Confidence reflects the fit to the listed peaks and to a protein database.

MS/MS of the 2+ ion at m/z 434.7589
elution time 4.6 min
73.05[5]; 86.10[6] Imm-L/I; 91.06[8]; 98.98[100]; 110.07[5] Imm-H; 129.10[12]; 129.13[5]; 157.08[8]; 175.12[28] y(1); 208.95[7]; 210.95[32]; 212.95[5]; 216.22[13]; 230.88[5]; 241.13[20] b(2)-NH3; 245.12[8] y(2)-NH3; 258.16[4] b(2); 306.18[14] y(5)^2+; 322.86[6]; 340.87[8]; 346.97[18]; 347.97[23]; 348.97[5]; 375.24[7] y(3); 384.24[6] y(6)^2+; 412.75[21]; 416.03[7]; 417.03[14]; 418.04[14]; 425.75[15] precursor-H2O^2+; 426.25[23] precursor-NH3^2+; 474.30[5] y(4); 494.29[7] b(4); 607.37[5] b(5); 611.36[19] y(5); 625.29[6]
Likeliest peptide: TRHVISR
Posterior probability: 99%
Not ruled out: none found
Molecular formula: C36H65N15O10
Calculated mass: 867.5039 Da
Explained intensity: 35%
Taxon: Frankia alni
Measured neutral mass: 867.503 Da

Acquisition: The sample was taken from Frankia alni ACN14a. The sample: strain: ACN14a. Digestion protease: trypsin. Instrument | Q Exactive.